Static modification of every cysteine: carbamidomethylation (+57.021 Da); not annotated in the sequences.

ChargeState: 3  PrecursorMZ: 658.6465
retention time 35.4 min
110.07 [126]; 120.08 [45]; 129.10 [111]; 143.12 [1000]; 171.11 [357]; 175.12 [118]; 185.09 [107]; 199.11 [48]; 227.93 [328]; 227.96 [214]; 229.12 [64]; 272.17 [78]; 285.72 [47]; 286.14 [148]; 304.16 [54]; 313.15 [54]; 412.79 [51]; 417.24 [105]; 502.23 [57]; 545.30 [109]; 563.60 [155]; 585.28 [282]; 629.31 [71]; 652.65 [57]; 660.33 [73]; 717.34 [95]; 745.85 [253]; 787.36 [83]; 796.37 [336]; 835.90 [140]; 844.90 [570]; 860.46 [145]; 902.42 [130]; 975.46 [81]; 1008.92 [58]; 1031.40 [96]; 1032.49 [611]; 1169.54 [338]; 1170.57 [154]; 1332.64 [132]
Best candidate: GIDPTGTYHGDSDLQLER
Reliability: near certain, 99%
Runners-up: n/a
Elemental formula: C83H128N24O32
Matched intensity: 78%
Bond coverage: 14 of 17
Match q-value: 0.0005
Measured neutral mass: 1972.918 Da
Peptide ends: one end was not made by the enzyme
Order taken from the database: G1-I2, S12-L14
Peak identities: a2+ at 143.12 | y9+ at 1032.49 | y15++ at 844.90 | b2+ at 171.11 | y10+ at 1169.54 | y14++ at 796.37 | y10++ at 585.28 | y13++ at 745.85 | y15+++ at 563.60 | b3+ at 286.14 | y7+ at 860.46 | b16++ at 835.90 | y11+ at 1332.64 | y16++ at 902.42 | Imm-H at 110.07 | y1+ at 175.12 | y4+ at 545.30 | y3+ at 417.24 | y12++ at 717.34 | b8-H2O+ at 787.36 | y8+ at 975.46 | ID internal at 229.12 | precursor-H2O+++ at 652.65 | y2+ at 304.16 | PT internal at 199.11

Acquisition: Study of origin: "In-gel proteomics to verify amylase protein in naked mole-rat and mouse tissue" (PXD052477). Species in the dataset: Mus musculus and Heterocephalus glaber. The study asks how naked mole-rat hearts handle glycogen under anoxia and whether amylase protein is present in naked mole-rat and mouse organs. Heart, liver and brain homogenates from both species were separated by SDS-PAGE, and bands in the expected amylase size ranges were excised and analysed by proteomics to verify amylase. Experimental condition: extract: in-gel tryptic digest. Enzyme: trypsin. Fragmentation by HCD; spectra measured on Orbitrap Exploris 480.